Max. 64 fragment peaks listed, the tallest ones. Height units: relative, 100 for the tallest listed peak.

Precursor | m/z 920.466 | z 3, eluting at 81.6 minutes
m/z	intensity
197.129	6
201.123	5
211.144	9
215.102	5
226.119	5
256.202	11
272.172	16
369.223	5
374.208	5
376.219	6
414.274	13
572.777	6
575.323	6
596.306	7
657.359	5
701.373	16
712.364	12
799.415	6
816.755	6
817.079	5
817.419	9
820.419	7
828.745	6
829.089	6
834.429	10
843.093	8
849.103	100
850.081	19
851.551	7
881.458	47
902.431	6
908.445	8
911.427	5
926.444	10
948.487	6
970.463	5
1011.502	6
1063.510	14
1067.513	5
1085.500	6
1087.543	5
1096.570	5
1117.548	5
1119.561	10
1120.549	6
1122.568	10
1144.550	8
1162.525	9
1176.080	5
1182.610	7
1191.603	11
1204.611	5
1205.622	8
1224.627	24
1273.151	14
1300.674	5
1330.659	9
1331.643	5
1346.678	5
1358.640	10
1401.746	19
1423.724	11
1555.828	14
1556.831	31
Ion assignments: 376.219 -> y3, 575.323 -> y5, 948.487 -> y8, 1063.510 -> y9, 1191.603 -> y10, 596.306 -> y10++, 1401.746 -> y12, 701.373 -> y12++, 1011.502 -> y18++, 1119.561 -> y20++, 1176.080 -> y21++, 1224.627 -> y22++, 1273.151 -> y23++, 849.103 -> y23+++, 215.102 -> b2, 1162.525 -> b11, 1358.640 -> b13, 799.415 -> y7-H2O, 1067.513 -> y19-NH3++, 1330.659 -> a13
Peptide matches:
1. DVPPLSETEATPVPIKDMEIAQTQK, carrying a sodium ion in place of a proton (+21.982 Da) at an undetermined site, probability 90%
Protein match: Microtubule-associated protein 4 (MAP4, P27816) | Position in protein: 575-599 | Species: Homo sapiens | Precursor neutral mass: 2758.376 Da

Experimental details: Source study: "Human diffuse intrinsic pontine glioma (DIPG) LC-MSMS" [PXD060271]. Sample species: Homo sapiens. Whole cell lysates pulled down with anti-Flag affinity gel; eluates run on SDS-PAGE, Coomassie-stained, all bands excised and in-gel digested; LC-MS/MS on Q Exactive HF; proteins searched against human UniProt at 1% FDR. Peptides were produced with trypsin as the protease. The peptide ions were fragmented by HCD; the mass spectrometer was Q Exactive HF.